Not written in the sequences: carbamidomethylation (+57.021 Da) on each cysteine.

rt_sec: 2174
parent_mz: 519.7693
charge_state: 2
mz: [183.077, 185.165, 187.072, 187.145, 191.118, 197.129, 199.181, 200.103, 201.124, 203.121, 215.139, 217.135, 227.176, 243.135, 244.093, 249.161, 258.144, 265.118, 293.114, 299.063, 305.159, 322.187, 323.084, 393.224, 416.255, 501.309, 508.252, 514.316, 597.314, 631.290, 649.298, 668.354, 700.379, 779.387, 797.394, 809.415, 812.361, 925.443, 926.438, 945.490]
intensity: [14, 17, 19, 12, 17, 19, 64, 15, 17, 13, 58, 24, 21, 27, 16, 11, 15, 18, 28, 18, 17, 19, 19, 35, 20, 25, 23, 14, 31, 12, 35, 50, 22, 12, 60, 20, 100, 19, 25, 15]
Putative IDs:
1. LLYEMVDR	0.90
Modified residues: none; Molecular formula: C46H75N11O14S; Monoisotopic mass: 1037.5216 Da; Error: +2.4 ppm; Backbone bonds with an ion: 3 of 7; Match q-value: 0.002; Precursor neutral mass: 1037.524 Da; Stretches of unproven order: E4-R8
Matched peaks:
* 199.181 = a2+
* 227.176 = b2+
* 631.290 = y5-H2O+
* 649.298 = y5+
* 812.361 = y6+
* 925.443 = y7+

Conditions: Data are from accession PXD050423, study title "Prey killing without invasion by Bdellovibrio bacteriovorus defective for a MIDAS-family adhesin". Urea denaturation, TCEP reduction, chloroacetamide alkylation, LysC and trypsin digestion, C18 stage-tip desalting; nanoLC (C18, 120 min gradient) on Q Exactive, DDA, HCD. Sample conditions: organism: Escherichia coli prey with Bdellovibrio bacteriovorus predator; strain: B. bacteriovorus HD100 Δbd0875 on E. coli S17-1; material: empty bdelloplasts enriched by Percoll gradient; genotype: predator deletion of bd0875 (MIDAS adhesin). Enzyme used for proteolysis: trypsin. Mass spectrometer: Q Exactive. Fragmentation method: HCD.